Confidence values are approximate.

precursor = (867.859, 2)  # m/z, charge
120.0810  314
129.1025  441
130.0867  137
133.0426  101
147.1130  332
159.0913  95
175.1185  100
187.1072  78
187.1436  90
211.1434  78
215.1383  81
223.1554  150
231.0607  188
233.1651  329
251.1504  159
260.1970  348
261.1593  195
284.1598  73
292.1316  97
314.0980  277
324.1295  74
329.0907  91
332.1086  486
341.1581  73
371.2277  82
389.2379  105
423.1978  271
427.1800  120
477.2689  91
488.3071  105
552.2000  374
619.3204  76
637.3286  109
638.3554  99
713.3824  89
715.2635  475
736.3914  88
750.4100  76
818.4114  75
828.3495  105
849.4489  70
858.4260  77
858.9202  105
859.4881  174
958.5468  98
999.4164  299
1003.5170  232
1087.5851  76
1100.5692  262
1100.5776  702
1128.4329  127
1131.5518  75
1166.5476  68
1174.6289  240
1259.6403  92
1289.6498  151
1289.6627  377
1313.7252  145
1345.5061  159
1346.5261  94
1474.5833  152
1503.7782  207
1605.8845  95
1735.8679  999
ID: FLEGC(+57.02)EGNIYGC(+57.02)C(+57.02)R, 99%
Modifications: carbamidomethylation on C5, carbamidomethylation on C12 and carbamidomethylation on C13 | Molecular formula: C71H107N21O24S3 | Source protein: Uncharacterized protein (NEMVEDRAFT_v1g246170, A7SMA5) | Residues: 428-441 | Species: Nematostella vectensis | Stretches of unproven order: F1-L2, G4-E6, G7-N8, G11-C13
Peak identities: immonium F 120.0810; immonium C(cam) 133.0426; y1 175.1185; a2 233.1651; b2 261.1593; y4 552.2000; y5 715.2635; y6 828.3495; y8 999.4164; y11 1345.5061

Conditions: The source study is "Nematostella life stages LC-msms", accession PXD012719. This one is from Nematostella vectensis. Digestion protease: trypsin. The instrument in this experiment was Q Exactive. Where isotope peaks gave a fragment's charge, it was converted to its singly charged m/z.